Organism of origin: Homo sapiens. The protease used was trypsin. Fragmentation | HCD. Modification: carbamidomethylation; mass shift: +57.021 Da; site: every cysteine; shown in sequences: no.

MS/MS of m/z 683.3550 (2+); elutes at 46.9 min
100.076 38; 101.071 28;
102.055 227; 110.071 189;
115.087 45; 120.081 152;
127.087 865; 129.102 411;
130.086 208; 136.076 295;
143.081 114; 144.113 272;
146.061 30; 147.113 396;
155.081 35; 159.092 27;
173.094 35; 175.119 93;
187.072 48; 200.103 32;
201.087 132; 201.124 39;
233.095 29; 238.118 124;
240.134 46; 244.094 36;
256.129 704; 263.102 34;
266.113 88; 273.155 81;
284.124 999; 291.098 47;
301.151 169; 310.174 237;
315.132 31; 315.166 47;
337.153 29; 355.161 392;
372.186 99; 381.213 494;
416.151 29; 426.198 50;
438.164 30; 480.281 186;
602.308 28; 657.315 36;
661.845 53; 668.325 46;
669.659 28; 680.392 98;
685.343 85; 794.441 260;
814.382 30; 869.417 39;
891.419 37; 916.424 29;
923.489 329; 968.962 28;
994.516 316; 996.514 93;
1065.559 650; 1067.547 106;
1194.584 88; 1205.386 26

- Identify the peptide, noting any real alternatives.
  * [Carbamyl]-KEAAENSLVAYK: near certain

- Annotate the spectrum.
  147.113 -> y1 | 310.174 -> y2 | 381.213 -> y3 | 480.281 -> y4 | 680.392 -> y6 | 794.441 -> y7 | 923.489 -> y8 | 994.516 -> y9 | 1065.559 -> y10 | 1194.584 -> y11 | 301.151 -> b2 | 372.186 -> b3 | 129.102 -> y1-H2O | 130.086 -> y1-NH3 | 284.124 -> b2-NH3 | 355.161 -> b3-NH3 | 426.198 -> b4-NH3 | 144.113 -> a1 | 273.155 -> a2 | 115.087 -> internal-AA-CO | 143.081 -> internal-AA | 173.094 -> internal-EA-CO | 201.087 -> internal-EA | 201.124 -> internal-SL | 244.094 -> internal-EN | 315.132 -> internal-AEN | 315.166 -> internal-NSL | 102.055 -> E immonium | 136.076 -> Y immonium